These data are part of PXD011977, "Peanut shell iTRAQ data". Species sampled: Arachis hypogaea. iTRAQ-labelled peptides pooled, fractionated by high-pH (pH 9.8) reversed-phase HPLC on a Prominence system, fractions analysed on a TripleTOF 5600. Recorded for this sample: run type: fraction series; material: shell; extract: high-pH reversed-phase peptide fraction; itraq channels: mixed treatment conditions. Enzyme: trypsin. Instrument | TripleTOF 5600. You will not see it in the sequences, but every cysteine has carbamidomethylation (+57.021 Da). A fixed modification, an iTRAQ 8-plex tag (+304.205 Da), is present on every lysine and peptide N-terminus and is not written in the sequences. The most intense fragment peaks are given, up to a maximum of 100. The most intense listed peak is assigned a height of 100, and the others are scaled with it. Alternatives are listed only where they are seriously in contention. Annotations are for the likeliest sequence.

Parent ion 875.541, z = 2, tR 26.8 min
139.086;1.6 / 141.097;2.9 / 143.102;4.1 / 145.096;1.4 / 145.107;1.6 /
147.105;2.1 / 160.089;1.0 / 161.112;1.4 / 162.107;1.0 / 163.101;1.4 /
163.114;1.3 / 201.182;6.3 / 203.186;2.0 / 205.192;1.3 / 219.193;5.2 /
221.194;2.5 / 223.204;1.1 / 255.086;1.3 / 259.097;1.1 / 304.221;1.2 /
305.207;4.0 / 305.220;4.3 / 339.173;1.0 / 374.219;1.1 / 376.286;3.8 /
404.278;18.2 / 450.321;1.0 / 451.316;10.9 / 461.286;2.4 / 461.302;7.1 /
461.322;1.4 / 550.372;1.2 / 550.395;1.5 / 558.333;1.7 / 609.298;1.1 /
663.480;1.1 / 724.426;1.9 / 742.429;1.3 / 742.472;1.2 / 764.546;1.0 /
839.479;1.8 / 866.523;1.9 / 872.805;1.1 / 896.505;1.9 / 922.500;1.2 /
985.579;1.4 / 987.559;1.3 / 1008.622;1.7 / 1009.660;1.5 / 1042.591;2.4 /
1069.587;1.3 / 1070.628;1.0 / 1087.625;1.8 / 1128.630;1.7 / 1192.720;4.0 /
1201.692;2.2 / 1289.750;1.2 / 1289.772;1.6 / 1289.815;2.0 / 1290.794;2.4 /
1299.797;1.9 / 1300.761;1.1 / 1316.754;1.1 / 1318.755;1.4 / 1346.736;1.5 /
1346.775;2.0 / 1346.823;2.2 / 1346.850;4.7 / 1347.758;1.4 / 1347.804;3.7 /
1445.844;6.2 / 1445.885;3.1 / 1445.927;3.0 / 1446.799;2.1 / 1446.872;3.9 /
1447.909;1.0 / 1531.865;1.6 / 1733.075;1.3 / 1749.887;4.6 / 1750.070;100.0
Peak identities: y1 +K at 451.316, y2 +V at 550.395, y3 +I at 663.480, y6 +PFT at 1008.622, y8 +PS at 1192.720, y9 +P at 1289.772, y10 +G at 1346.775, b1 +V at 404.278, b2 +G at 461.302, b5 +PPS at 742.429, b6 +P at 839.479, b8 +FT at 1087.625, b5-H2O at 724.426, b8-H2O at 1069.587, a1 at 376.286, precursor-H2O++ at 866.523, precursor at 1750.070
Leading candidate: VGPPSPFTIVK (0.99)
Modified residues: only the fixed ones | Bonds covered: 8 of 10 | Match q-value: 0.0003 | Precursor neutral mass: 1749.067 Da | Order taken from the database: P4-S5, F7-T8